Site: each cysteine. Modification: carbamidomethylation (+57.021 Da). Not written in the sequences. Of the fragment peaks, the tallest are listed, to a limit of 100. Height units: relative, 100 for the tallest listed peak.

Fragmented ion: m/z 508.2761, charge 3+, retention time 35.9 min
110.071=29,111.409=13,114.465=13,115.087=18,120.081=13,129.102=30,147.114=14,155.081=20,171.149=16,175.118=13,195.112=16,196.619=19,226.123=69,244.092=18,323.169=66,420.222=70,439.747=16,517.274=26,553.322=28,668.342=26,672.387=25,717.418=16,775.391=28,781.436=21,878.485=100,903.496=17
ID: PGAPPPQPLDLQHR
P(correct): 99%
PTMs: none
Calculated monoisotopic mass: 1521.8052 Da
Intensity explained: 58%
Cleavages seen: 9 of 13
What each peak is:
878.49	y7+
420.22	b5+
323.17	b4+
110.07	imm. H
553.32	y4+
668.34	y5+
517.27	b6+
781.44	y6+
155.08	b2+
195.11	int(PP)
439.75	y7++
175.12	y1+

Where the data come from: Sample organism: Homo sapiens. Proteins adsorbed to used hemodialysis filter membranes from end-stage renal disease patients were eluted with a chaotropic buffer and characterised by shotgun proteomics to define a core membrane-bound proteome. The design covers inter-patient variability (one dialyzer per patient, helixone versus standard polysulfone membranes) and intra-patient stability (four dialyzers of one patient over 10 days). Sample details: material: hemodialysis membrane eluate; clinical group: end stage renal disease; treatment: hemodialysis; extract: chaotropic buffer elution; time: day 9; method: Orbitrap Exploris 480 with FAIMS. Proteolysis was carried out with trypsin. Fragmentation was carried out by HCD.